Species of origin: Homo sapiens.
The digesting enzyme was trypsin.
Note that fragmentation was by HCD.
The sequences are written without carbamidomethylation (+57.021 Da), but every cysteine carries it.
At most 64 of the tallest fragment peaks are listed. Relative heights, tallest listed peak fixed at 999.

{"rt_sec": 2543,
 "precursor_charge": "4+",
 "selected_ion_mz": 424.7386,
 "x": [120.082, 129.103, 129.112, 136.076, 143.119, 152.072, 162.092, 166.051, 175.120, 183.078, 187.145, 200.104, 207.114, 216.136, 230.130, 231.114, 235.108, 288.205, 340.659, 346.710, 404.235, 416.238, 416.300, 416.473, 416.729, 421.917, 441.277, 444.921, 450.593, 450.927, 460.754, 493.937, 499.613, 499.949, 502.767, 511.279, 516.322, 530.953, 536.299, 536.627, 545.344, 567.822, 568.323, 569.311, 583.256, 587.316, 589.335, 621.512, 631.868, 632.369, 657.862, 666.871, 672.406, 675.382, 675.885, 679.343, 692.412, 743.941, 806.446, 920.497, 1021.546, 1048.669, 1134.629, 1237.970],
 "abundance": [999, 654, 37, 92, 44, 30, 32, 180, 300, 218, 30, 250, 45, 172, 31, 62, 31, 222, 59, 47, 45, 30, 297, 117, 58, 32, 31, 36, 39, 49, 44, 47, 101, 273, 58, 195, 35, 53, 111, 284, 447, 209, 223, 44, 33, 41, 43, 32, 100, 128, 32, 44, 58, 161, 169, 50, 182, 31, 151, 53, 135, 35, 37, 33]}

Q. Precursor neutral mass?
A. 1694.925 Da = 4 × (m/z − 1.00728).

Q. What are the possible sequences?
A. AQFSKLTNNFEKLR, very high

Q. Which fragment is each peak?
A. {"y1": 175.12, "y2": 288.21, "y3": 416.30, "y4": 545.34, "y5": 692.41, "y5²⁺": 346.71, "y6": 806.45, "y7": 920.50, "y7²⁺": 460.75, "y8": 1021.55, "y8²⁺": 511.28, "y9": 1134.63, "y9²⁺": 567.82, "y10²⁺": 631.87, "y11³⁺": 450.59, "y12³⁺": 499.61, "b2": 200.10, "b6": 675.38, "b9²⁺": 502.77, "y11-NH3²⁺": 666.87, "b2-NH3": 183.08, "internal FS-CO": 207.11, "internal SK": 216.14, "internal FS": 235.11, "F immonium": 120.08, "y11³⁺ iso1": 450.93, "y9²⁺ iso1": 568.32, "y10²⁺ iso1": 632.37}

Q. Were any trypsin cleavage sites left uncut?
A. Total missed: 2 (after K5 and K12).

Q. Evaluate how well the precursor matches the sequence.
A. By calculation the m/z is 424.7349, which means an error of +8.8 ppm.

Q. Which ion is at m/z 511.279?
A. m/z 511.279 corresponds to y8²⁺, i.e. the last 8 residues (TNNFEKLR), charge 2+.